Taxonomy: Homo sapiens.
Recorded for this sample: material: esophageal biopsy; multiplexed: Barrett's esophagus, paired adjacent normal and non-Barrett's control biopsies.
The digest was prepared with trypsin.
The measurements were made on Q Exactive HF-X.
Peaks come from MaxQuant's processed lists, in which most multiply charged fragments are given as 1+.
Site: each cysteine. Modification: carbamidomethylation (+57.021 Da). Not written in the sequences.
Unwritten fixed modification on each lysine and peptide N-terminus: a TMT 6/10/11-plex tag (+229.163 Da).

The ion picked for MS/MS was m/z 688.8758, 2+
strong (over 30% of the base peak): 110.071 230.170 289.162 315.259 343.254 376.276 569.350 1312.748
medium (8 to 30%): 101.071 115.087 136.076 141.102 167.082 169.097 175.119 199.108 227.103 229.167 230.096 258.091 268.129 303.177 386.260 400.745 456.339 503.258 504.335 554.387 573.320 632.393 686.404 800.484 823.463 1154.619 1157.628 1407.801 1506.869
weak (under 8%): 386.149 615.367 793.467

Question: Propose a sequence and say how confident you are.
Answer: LISYSYM(ox)VR (confident, 99%)

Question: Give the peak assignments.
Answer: immonium Y at 136.076, y1 at 175.119, cleaved tag at 230.170, a1 at 315.259, b1 at 343.254, b2 at 456.339, b5 at 793.467

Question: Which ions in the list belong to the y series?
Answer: y1.

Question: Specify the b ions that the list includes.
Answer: b1, b2 and b5.

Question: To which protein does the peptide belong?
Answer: Epoxide hydrolase 1 (EPHX1, P07099), residues 420 to 428.